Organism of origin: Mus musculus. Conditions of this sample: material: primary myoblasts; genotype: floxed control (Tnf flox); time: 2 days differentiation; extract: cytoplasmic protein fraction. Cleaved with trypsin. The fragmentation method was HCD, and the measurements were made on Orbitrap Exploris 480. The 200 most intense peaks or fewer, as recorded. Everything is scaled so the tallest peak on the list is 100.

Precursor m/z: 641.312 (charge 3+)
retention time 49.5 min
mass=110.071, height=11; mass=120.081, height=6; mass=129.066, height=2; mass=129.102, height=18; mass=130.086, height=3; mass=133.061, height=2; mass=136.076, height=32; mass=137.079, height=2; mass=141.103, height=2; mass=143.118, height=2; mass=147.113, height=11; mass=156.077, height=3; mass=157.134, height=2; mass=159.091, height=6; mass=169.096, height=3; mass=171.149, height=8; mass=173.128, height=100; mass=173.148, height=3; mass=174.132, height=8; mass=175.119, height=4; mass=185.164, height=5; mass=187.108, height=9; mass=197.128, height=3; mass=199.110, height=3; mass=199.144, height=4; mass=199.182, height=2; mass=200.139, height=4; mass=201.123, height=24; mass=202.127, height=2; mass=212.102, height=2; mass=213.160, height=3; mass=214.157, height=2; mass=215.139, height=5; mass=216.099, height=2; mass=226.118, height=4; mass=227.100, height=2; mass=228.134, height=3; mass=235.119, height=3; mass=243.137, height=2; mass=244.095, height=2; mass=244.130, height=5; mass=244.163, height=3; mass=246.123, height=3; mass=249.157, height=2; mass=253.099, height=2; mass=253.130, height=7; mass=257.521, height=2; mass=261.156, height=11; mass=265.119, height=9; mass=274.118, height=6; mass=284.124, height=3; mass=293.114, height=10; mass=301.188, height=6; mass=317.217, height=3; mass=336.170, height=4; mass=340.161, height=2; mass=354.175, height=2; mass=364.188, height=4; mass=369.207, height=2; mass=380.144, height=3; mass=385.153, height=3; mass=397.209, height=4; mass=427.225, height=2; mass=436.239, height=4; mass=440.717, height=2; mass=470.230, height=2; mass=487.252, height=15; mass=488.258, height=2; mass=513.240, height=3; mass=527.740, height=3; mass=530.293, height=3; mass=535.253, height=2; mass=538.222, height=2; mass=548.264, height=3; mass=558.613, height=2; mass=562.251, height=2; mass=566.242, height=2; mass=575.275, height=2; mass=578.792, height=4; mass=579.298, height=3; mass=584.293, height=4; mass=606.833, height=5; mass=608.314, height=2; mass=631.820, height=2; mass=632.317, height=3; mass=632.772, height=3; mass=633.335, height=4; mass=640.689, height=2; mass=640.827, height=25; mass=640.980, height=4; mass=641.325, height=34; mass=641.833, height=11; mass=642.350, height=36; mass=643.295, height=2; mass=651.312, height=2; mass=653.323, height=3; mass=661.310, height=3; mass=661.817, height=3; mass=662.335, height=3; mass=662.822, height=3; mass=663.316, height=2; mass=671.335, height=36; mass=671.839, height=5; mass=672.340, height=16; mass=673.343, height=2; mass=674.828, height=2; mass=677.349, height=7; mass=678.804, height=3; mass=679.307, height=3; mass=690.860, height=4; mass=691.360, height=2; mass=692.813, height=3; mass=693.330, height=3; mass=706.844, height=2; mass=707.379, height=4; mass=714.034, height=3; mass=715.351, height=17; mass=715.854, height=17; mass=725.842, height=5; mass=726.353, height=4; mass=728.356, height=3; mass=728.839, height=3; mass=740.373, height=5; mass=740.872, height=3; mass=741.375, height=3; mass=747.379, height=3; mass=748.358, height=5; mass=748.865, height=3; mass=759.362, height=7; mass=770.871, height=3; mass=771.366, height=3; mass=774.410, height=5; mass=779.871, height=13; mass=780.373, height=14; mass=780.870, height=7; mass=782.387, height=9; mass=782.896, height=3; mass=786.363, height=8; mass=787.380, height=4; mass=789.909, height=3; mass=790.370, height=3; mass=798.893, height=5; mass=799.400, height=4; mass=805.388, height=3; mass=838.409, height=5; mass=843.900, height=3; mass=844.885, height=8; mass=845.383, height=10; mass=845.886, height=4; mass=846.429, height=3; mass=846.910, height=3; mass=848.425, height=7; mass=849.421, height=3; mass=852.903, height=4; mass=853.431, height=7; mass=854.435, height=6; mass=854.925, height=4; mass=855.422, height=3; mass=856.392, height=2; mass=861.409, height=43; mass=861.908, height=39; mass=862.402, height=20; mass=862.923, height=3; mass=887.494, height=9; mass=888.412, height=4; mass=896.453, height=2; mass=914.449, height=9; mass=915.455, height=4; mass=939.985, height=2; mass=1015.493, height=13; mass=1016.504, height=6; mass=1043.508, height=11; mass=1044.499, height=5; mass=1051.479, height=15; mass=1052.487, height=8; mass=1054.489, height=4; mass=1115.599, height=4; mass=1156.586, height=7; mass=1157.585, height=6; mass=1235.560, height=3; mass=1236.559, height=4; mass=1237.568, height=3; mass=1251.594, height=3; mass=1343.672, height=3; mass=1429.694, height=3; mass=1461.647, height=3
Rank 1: SLYESWLEKDPSPENK, probability 99%
Modifications: none; Formula: C86H128N20O30; Matched intensity: 50%; Backbone bonds with an ion: 12 of 15; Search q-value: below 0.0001; Protein match: N-acetylated-alpha-linked acidic dipeptidase 2 (Naalad2, Q9CZR2); Location: 482-497; Protein's organism: Mus musculus; Order taken from the database: S1-L2, S5-W6, P13-E14
Labelled peaks:
ion	m/z
y1	147.11
y2	261.16
y4	487.25
y4 2+	244.13
y6	671.34
y6 2+	336.17
y7	786.36
y8	914.45
y9	1043.51
y10	1156.59
y10 2+	578.79
y12	1429.69
y12 2+	715.35
y13 2+	779.87
y14 2+	861.41
b2	201.12
b3	364.19
b10	1251.59
b11 2+	674.83
b15 2+	888.41
y1-H2O	129.10
y1-NH3	130.09
y4-NH3	470.23
y6-H2O	653.32
y8-H2O	896.45
y9-H2O 2+	513.24
y11-H2O 2+	662.82
y11-NH3 2+	663.32
y12-NH3 2+	706.84
y13-H2O 2+	770.87
y13-NH3 2+	771.37
y14-NH3 2+	852.90
b5-H2O	562.25
a2	173.13
internal EN-CO	216.10
internal EN	244.10
internal SW-CO	246.12
internal YE-CO	265.12
internal SW	274.12
internal YE	293.11
internal YES	380.14
imm(Y)	136.08
imm(W)	159.09
imm(Y) isotope	137.08
a2 isotope	174.13
b2 isotope	202.13
y4 isotope	488.26
y10 2+ isotope	579.30
y6 isotope	672.34
y6 2nd isotope	673.34
y12 2+ isotope	715.85
y13 2+ isotope	780.37
y13 2+ 2nd isotope	780.87
y14 2+ isotope	861.91
y14 2+ 2nd isotope	862.40
y8 isotope	915.46
y10 isotope	1157.59